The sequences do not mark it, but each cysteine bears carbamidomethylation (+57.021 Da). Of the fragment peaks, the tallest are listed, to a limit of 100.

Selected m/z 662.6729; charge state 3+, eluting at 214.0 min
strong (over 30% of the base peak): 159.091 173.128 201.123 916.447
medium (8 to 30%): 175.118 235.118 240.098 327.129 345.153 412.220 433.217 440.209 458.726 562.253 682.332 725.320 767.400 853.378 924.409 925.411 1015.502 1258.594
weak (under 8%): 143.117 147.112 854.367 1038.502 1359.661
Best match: QQSIAVTGWVPHWMFAK
Certainty: very likely, 90%
Close rivals: none in contention
Formula: C94H136N24O22S | Calculated monoisotopic mass: 1984.9982 Da | Precursor mass error: -0.7 ppm | Intensity explained: 62% | Source protein: Choline / betaine / carnitine ABC transporter-substrate binding protein BetX (betX, Q88M34) | Protein positions: 188-204 | Protein's organism: Pseudomonas putida | Stretches of unproven order: Q1-V6, T7-W9, P11-H12, W13-A16
Matched peaks: 147.112 [y1], 159.091 [imm W], 201.123 [y2-17], 235.118 [int. PH], 240.098 [b2-17], 327.129 [b3-17], 345.153 [int. TGW], 440.209 [b4-17], 458.726 [y7^2], 682.332 [y5], 767.400 [b8-18], 916.447 [y7], 1015.502 [y8], 1359.661 [y11]

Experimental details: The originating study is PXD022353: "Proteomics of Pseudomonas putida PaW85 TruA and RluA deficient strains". The biological material was derived from Pseudomonas putida KT2440. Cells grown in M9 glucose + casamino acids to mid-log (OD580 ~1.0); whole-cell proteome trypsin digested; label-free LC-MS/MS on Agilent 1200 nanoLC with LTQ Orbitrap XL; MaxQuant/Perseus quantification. The sample: strain: PaW85 (KT2440 isogenic); material: whole cells; genotype: truA deletion; medium: M9 glucose + casamino acids; time: mid-log phase. Digestion enzyme: trypsin. Instrument: LTQ Orbitrap XL.